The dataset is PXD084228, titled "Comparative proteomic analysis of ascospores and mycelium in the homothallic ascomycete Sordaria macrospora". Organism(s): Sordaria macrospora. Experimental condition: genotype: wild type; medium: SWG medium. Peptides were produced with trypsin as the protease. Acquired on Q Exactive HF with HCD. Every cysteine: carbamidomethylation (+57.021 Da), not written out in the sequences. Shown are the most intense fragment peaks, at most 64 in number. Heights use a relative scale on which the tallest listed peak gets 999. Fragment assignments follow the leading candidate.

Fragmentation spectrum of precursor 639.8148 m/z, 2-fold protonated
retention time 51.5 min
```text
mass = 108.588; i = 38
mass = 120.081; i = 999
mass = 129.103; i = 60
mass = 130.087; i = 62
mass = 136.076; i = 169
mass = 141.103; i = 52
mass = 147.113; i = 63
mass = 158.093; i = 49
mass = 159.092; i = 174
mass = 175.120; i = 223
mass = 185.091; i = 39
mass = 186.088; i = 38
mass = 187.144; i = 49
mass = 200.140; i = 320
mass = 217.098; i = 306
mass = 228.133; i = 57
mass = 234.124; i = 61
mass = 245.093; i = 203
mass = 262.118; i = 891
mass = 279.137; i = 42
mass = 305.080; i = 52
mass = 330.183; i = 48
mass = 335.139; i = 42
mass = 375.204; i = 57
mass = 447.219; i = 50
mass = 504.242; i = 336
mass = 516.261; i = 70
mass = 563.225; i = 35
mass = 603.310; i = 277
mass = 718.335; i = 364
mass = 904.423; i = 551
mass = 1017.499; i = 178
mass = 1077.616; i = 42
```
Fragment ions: y1 = 147.113 | y4 = 447.219 | y5 = 504.242 | y6 = 603.310 | y7 = 718.335 | y8 = 904.423 | b2 = 262.118 | b3 = 375.204 | y1-H2O = 129.103 | y1-NH3 = 130.087 | b2-NH3 = 245.093 | a2 = 234.124 | int GQ-CO = 158.093 | int GQ = 186.088 | int NI-CO = 200.140 | int NI = 228.133 | immonium F = 120.081 | immonium W = 159.092
Proposed sequence: FNIWDVGGQDK (highly likely)
Mods: none
Molecular formula: C58H83N15O18
Theoretical neutral mass: 1277.6041 Da
Bonds covered: 7 of 10
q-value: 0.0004
Protein match: ADP-ribosylation factor 6 (SMACR_06922, A0A8S8ZYF3)
Position in protein: 64-74
Taxon: Sordaria macrospora
Measured neutral mass: 1277.615 Da